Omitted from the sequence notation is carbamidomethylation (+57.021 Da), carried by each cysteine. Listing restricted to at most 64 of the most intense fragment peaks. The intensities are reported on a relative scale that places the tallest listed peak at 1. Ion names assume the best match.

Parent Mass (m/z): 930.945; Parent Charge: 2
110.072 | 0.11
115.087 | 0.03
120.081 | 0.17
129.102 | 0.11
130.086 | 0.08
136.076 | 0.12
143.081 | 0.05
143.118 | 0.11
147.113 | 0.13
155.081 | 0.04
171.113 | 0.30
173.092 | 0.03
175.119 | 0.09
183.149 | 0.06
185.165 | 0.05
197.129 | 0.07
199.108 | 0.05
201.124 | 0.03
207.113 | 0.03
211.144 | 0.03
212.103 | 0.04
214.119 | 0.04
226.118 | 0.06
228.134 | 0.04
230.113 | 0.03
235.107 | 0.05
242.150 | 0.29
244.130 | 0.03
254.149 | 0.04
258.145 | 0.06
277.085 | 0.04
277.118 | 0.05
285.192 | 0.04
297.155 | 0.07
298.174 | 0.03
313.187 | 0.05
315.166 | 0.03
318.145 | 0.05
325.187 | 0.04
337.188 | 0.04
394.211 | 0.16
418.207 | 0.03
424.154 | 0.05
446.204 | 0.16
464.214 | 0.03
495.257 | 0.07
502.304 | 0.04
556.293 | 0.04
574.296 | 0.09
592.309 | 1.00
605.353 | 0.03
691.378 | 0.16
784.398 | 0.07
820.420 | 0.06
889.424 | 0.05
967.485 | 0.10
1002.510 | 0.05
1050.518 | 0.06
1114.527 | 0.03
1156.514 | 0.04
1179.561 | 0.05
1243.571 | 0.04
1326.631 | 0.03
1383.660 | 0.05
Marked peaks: 147.113: y1, 337.188: y2, 394.211: y3, 495.257: y4, 592.309: y5, 691.378: y6, 820.420: y7, 967.485: y8, 1114.527: y9, 1243.571: y10, 171.113: b2, 242.150: b3, 313.187: b4, 129.102: y1-H2O, 130.086: y1-NH3, 574.296: y5-H2O, 1179.561: y10-CH4SO, 1326.631: y11-CH4SO, 1383.660: y12-CH4SO, 143.118: a2, 285.192: a4, 115.087: internal AA-CO, 143.081: internal AA, 155.081: internal AT-H2O, 173.092: internal AT, 197.129: internal VP, 199.108: internal PT, 212.103: internal ATG-H2O, 214.119: internal AAA, 226.118: internal AAT-H2O, 230.113: internal ATG, 244.130: internal AAT, 277.085: internal EM(+15.99), 277.118: internal FE, 298.174: internal VPT, 315.166: internal AAAT, 424.154: internal FEM(+15.99), 446.204: internal PTGW(+3.99), 120.081: Imm-F
Peptide candidates:
#1 VAAATGFEM(+15.99)FEVPTGW(+3.99)K	strong
Calculated monoisotopic mass: 1859.8764 Da
Explained intensity: 75%
Cleavages seen: 13 of 16
Order not shown by the fragments: V1-A2, T5-F7

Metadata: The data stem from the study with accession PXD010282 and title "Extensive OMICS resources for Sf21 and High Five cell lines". The study covers Spodoptera frugiperda and Trichoplusia ni. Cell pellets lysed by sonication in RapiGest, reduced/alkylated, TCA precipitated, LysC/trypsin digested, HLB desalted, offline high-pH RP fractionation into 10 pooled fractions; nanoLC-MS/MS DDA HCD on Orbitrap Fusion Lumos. Enzymatic digestion was performed using trypsin. Fragment m/z values are singly charged equivalents where a charge could be assigned, and as recorded otherwise.